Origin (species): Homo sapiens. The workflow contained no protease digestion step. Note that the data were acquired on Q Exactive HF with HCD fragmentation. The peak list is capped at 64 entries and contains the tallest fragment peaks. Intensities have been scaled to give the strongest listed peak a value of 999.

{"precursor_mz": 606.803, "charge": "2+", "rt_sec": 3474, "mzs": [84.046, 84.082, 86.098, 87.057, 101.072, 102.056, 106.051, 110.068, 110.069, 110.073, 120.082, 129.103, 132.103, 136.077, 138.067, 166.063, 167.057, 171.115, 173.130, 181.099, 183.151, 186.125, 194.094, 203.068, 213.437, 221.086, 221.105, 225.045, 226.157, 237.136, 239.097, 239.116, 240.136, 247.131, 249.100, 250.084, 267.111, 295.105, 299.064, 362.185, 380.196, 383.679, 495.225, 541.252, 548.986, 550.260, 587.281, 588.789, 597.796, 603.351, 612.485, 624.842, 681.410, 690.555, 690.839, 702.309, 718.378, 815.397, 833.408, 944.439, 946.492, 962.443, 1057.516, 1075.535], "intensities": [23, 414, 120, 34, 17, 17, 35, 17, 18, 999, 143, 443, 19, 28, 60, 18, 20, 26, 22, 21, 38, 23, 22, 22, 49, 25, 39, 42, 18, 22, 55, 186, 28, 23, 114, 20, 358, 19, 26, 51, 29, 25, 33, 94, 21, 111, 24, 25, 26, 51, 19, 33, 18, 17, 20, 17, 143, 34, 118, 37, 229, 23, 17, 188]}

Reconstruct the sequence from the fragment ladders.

Precursor m/z 606.803 at 2+ works out to 1211.591 Da neutral mass.

y ions: C-terminus first, starting mass water plus a proton (19.018):
y1 132.103: +113.085 = L/I
y2 247.131: +115.028 = D
y(n) 603.351: +356.220 = residues left unassigned
y(n) 718.378: +115.027 = D
y(n) 833.408: +115.030 = D
y(n) 946.492: +113.084 = L/I
y(n) 1075.535: +129.043 = E
Intact peptide (MH+) less the final y ion: 137.06 = H

b ladder as read from the N-terminus, with a proton (1.007) as the base:
b2 267.111: +266.104 = a gap (could be E + H, in either order)
b3 380.196: +113.085 = L/I
b4 495.225: +115.029 = D

The steps fix HELDD[356.220 Da]DL, where a mass stands for residues that they leave open. Mass does not tell L from I, so L stands for either.

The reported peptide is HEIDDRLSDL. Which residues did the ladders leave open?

- RLS: calculated 356.217, observed 356.220
The whole peptide comes to 1211.578 Da, against 1211.591 measured.

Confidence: very high
Assigned peaks:
110.073 imm H
267.111 b2
946.492 y8
1075.535 y9
239.116 a2
718.378 y6
86.098 imm L/I
833.408 y7
249.100 b2-H2O
541.252 b9^2
603.351 y5
362.185 b3-H2O
815.397 y7-H2O
495.225 b4
380.196 b3
597.796 precursor-H2O^2
383.679 b6^2
247.131 y2
84.046 imm E-H2O
203.068 internal SD
132.103 y1
1057.516 y9-H2O
102.056 imm E